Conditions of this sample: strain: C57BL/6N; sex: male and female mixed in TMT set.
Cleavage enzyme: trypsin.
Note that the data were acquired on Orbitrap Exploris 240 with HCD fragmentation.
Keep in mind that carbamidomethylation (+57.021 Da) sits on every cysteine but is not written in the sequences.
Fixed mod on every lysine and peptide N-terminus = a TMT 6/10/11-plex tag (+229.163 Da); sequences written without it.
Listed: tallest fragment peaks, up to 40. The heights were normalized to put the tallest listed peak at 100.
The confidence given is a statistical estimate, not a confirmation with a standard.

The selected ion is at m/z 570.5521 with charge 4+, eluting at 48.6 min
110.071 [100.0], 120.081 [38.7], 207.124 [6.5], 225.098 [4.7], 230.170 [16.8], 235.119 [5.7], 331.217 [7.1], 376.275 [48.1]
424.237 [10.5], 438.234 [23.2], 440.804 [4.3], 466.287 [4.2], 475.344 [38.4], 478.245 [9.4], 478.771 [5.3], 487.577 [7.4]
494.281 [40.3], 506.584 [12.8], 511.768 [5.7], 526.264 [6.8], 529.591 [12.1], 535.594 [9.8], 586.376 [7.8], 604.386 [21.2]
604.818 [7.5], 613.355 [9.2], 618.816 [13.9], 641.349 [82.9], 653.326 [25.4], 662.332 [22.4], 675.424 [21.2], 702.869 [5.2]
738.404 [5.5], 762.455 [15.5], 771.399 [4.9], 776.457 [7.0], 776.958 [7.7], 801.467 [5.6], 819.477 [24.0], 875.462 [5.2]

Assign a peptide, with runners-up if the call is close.
TYFPHFDVSHGSAQ[Deamidated]VK, probability 0.99

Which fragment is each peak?
110.071 [imm(H)] | 641.349 [b3] | 376.275 [y1] | 494.281 [b2] | 120.081 [imm(F)] | 475.344 [y2] | 653.326 [b9-H2O^2] | 819.477 [y6] | 438.234 [b5^2] | 662.332 [b9^2] | 675.424 [y4] | 604.386 [y3] | 230.170 [whole tag] | 762.455 [y5] | 618.816 [b8^2] | 506.584 [b11^3] | 535.594 [b12^3] | 613.355 [a3] | 586.376 [y3-H2O] | 487.577 [b10^3] | 331.217 [b1] | 207.124 [PH-CO internal] | 511.768 [b6^2] | 235.119 [PH internal] | 801.467 [y6-H2O] | 738.404 [b4] | 478.771 [y7^2] | 702.869 [y11^2] | 875.462 [b5] | 771.399 [y12^2] | 225.098 [SH internal] | 466.287 [a2]

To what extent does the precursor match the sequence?
Compared with the calculated m/z (570.5520), the error amounts to +0.2 ppm.

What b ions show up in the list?
b1, b2, b3, b4, b5, b6, b8, b9, b10, b11 and b12.